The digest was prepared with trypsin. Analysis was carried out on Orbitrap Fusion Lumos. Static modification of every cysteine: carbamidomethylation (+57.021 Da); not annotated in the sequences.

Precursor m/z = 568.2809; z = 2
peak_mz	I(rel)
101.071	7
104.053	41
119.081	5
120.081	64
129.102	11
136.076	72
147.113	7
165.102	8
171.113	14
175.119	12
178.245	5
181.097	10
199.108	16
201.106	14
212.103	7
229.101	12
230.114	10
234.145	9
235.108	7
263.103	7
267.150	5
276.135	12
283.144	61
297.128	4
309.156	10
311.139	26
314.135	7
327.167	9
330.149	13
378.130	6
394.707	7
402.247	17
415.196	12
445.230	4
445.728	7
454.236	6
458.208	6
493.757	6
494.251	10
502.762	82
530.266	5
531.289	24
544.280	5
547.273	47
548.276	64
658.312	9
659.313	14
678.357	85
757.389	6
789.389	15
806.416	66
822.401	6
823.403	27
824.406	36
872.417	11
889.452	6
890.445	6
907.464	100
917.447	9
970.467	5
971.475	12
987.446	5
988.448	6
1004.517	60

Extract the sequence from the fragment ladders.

The precursor appears at m/z 568.2809 with charge 2+; its neutral mass is 1134.547 Da.

y series, reading in from the C-terminus, initial value water plus a proton (19.018):
y1 175.119: +156.101 = R
y3 402.247: +227.128 = maybe A + R, or L/I + N, or Q + V; order not shown
y4 531.289: +129.042 = E
y5 678.357: +147.068 = F
y6 806.416: +128.059 = Q
y7 907.464: +101.048 = T
y8 1004.517: +97.053 = P
Spacing between the final y ion and MH+: 131.04 = M

b ions: N-terminus first, starting mass one proton (1.007):
b2 229.101: +228.094 = maybe D + L/I, or E + V, or M + P, or N + N; order not shown
b3 330.149: +101.048 = T
b4 458.208: +128.059 = Q

Combined: MPTQFE[gap 227.128]R. These steps give only the mass of each gap.

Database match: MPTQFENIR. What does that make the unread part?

227.128 = NI (calculated 227.127)
The whole peptide comes to 1134.549 Da, against 1134.547 measured.

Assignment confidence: 0.99
Labelled peaks: immonium Q = 101.071, immonium M = 104.053, immonium F = 120.081, internal PT-CO = 171.113, y1 = 175.119, internal PT-H2O = 181.097, internal PT = 199.108, a2 = 201.106, internal TQ-H2O = 212.103, b2 = 229.101, internal TQ = 230.114, internal QF = 276.135, internal PTQ-H2O = 309.156, internal PTQ = 327.167, b3 = 330.149, y6-H2O(2+) = 394.707, y3 = 402.247, y7-H2O(2+) = 445.230, y7(2+) = 454.236, b4 = 458.208, y8-H2O(2+) = 493.757, y8-NH3(2+) = 494.251, y8(2+) = 502.762, y4 = 531.289, y5 = 678.357, y6-NH3 = 789.389, y6 = 806.416, y7-H2O = 889.452, y7-NH3 = 890.445, y7 = 907.464, y8 = 1004.517